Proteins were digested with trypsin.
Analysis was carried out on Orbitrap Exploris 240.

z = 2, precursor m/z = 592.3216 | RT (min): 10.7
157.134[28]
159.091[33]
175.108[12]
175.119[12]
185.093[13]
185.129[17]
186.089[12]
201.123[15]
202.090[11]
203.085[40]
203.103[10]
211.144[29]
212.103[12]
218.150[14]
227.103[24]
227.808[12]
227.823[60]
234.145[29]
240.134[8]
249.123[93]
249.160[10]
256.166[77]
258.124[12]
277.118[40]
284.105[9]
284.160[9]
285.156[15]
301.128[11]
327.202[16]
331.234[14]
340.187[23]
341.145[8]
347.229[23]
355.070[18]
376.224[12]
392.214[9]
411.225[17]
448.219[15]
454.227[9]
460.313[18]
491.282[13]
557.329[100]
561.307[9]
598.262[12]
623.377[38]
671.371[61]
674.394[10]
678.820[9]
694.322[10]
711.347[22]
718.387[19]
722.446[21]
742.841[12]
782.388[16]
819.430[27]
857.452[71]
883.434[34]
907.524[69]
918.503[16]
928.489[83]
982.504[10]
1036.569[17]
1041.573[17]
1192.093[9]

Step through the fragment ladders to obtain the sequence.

Precursor m/z = 592.3216, charge = 2+, neutral mass = 1182.629 Da.

y ladder, starting at 19.018 for water plus a proton, read from the C-terminus:
y2 234.145: +215.127 = a gap, perhaps K + S
y3 347.229: +113.084 = L/I
y4 460.313: +113.084 = L/I
y5 623.377: +163.064 = Y
y6 722.446: +99.069 = V
y8 907.524: +185.078 = a gap, perhaps A + N, or G + Q
y9 1036.569: +129.045 = E
Gap between the last y ion and the whole peptide (MH+): 147.07 = F

Partial sequence: FE<185.078>VYLL<215.127>. L = Leu or Ile.

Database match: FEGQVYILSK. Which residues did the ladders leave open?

185.078: GQ, 185.080 by calculation
215.127: SK, 215.127 by calculation
Its calculated mass is 1182.628 Da, and the precursor gives 1182.629.

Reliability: firm
Fragment assignments:
249.123  a2
907.524  y8
277.118  b2
623.377  y5
234.145  y2
347.229  y3
722.446  y6
460.313  y4
1036.569  y9
285.156  internal-GQV
448.219  internal-GQVY
376.224  internal-VYI